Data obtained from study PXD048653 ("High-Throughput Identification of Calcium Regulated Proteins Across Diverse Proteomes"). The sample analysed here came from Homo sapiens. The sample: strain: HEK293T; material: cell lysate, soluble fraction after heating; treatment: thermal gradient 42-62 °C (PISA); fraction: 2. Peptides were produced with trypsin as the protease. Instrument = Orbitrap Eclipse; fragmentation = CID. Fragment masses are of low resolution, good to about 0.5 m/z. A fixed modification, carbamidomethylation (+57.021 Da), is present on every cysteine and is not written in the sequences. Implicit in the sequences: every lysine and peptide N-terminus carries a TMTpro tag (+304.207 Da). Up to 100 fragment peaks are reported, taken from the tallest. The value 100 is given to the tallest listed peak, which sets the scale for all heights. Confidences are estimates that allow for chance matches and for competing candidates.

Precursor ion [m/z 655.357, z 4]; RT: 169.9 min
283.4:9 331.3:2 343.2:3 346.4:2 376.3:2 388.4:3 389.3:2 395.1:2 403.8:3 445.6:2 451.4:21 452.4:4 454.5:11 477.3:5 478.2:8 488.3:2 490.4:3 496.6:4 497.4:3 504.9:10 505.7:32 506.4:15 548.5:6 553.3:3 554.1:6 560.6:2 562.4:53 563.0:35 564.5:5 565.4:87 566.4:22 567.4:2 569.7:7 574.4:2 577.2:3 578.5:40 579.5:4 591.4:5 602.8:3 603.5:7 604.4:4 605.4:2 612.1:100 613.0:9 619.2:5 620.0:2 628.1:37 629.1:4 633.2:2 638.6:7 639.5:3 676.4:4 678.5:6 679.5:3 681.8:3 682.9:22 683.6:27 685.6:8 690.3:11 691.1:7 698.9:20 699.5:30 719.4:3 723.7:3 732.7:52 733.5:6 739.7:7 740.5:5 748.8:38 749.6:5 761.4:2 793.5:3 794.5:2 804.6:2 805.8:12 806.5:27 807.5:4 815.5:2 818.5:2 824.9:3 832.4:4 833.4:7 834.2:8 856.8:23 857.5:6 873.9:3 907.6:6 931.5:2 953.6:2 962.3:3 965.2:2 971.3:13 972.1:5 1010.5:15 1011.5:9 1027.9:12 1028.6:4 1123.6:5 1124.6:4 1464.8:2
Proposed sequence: ANNSDFGLVAAVFTNDINK - 99%
Modified residues: only the fixed ones; Calculated mass: 2617.3997 Da; Share of listed intensity explained: 66%; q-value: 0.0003
Matched peaks: 283.4: y2++, 376.3: b1+, 451.4: y1+, 452.4: y1+ iso1, 454.5: y5++, 490.4: b2+, 504.9: y6++, 505.7: b7++, 562.4: b8++, 565.4: y2+, 566.4: y2+ iso1, 578.5: y7++, 612.1: b9++, 628.1: y8++, 678.5: y3+, 679.5: y3+ iso1, 682.9: b11++, 690.3: y10-H2O++ or y10-NH3++, 698.9: y10++, 732.7: b12++, 748.8: y11++, 793.5: y4+, 794.5: y4+ iso1, 806.5: b5+, 807.5: b5+ iso1, 856.8: b14++, 907.6: y5+, 953.6: b6+, 971.3: b16++, 1010.5: b7+, 1011.5: b7+ iso1, 1027.9: b17++, 1123.6: b8+, 1124.6: b8+ iso1